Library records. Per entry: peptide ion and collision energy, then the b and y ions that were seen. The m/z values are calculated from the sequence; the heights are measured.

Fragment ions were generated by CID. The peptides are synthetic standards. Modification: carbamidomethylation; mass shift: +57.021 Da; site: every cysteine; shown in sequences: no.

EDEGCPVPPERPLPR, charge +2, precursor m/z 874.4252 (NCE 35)
272.172	2	y2
374.119	1	b3
385.256	2	y3
431.141	1	b4
481.283	8	y8²⁺
482.309	12	y4
579.343	10	y10²⁺
591.172	1	b5
633.775	1	b11²⁺
638.410	21	y5
659.358	7	y11²⁺
682.301	3	b12²⁺
687.869	55	y12²⁺
688.224	55	b6
752.390	100	y13²⁺
767.452	12	y6
787.293	14	b7
787.369	14	b14²⁺
809.904	16	y14²⁺
884.345	1	b8
961.558	14	y8
981.398	2	b9
1060.626	1	y9
1110.441	4	b10
1157.679	3	y10
1266.542	5	b11
1317.710	3	y11
1374.731	1	y12
1476.679	5	b13
1503.774	1	y13
1573.732	5	b14
1618.801	1	y14

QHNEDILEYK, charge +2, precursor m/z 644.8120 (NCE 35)
266.125	9	b2
310.176	71	y2
333.197	1	y5²⁺
369.164	1	b6²⁺
380.168	2	b3
390.711	3	y6²⁺
439.219	23	y3
455.232	1	y7²⁺
509.210	3	b4
512.253	4	y8²⁺
552.303	38	y4
571.759	4	b9²⁺
624.237	13	b5
665.387	51	y5
737.321	3	b6
780.414	32	y6
850.405	5	b7
909.456	23	y7
979.448	21	b8
1023.499	100	y8
1142.511	5	b9
1160.558	6	y9

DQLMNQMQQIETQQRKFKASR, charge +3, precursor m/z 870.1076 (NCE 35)
244.093	1	b2
262.151	1	y2
304.679	1	y5²⁺
333.188	1	y3
357.177	10	b3
368.727	1	y6²⁺
446.777	1	y7²⁺
461.283	1	y4
488.217	3	b4
510.807	2	y8²⁺
574.836	3	y9²⁺
602.260	2	b5
608.352	3	y5
625.360	16	y10²⁺
689.881	18	y11²⁺
730.319	3	b6
736.446	2	y6
746.423	14	y12²⁺
810.452	10	y13²⁺
861.359	9	b7
874.482	3	y14²⁺
892.548	1	y7
936.938	1	b15²⁺
940.002	44	y15²⁺
989.418	1	b8
1000.986	1	b16²⁺
1004.031	27	y16²⁺
1020.606	1	y8
1061.053	100	y17²⁺
1074.520	2	b17²⁺
1126.573	79	y18²⁺
1138.567	2	b18²⁺
1148.665	1	y9
1183.115	40	y19²⁺
1217.602	2	b20²⁺
1230.561	1	b10
1247.144	1	y20²⁺
1249.712	1	y10
1359.603	1	b11
1378.755	1	y11
1460.651	1	b12
1588.709	1	b13
1716.768	1	b14

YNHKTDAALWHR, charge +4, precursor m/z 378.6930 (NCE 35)
156.593	19	y2²⁺
175.119	25	y1
204.452	1	y4³⁺
215.443	1	b5³⁺
228.131	1	y5³⁺
249.632	33	y3²⁺
272.137	17	b4²⁺
277.465	3	b7³⁺
278.114	22	b2
290.152	3	y7³⁺
301.144	1	b8³⁺
306.174	28	y4²⁺
312.178	100	y2
322.661	11	b5²⁺
323.835	7	y8³⁺
341.693	19	y5²⁺
366.533	29	y9³⁺
377.211	1	y6²⁺
380.175	1	b6²⁺
400.865	6	b10³⁺
412.220	93	y10³⁺
415.172	9	b3
415.693	11	b7²⁺
434.725	40	y7²⁺
446.551	20	b11³⁺
450.234	59	y11³⁺
451.212	67	b8²⁺
485.249	19	y8²⁺
498.257	80	y3
507.754	58	b9²⁺
543.267	18	b4
549.296	8	y9²⁺
600.793	2	b10²⁺
611.341	17	y4
617.826	1	y10²⁺
644.315	1	b5
669.323	1	b11²⁺
682.378	4	y5
753.415	1	y6
759.342	1	b6
830.379	1	b7
868.442	1	y7
901.416	2	b8
1014.500	1	b9

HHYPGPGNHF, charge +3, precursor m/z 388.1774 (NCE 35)
138.066	1	b2²⁺
152.076	1	y2²⁺
166.086	19	y1
209.098	1	y3²⁺
219.598	3	b3²⁺
268.124	12	b4²⁺
275.125	21	b2
286.135	94	y5²⁺
296.635	100	b5²⁺
303.145	3	y2
314.646	3	y6²⁺
345.161	5	b6²⁺
363.172	54	y7²⁺
373.672	6	b7²⁺
417.188	4	y3
430.694	4	b8²⁺
438.188	54	b3
444.704	14	y8²⁺
474.210	15	y4
499.223	65	b9²⁺
513.233	1	y9²⁺
571.262	55	y5
592.263	35	b5
628.284	17	y6
689.315	1	b6
725.337	2	y7
746.337	1	b7
860.380	1	b8

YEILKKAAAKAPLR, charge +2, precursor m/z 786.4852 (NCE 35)
288.203	1	y2
293.113	26	b2
385.256	10	y3
399.253	3	y8²⁺
406.197	30	b3
456.293	30	y4
459.276	1	b8²⁺
463.301	4	y9²⁺
519.281	8	b4
527.348	15	y10²⁺
583.890	37	y11²⁺
584.388	37	y5
594.361	3	b11²⁺
640.432	52	y12²⁺
642.887	1	b12²⁺
647.376	4	b5
655.425	27	y6
699.429	2	b13²⁺
704.954	4	y13²⁺
726.462	42	y7
775.471	10	b6
797.499	74	y8
846.508	15	b7
917.545	13	b8
925.594	100	y9
988.583	17	b9
1053.689	30	y10
1116.678	16	b10
1166.773	8	y11
1187.715	12	b11
1279.857	2	y12
1397.851	4	b13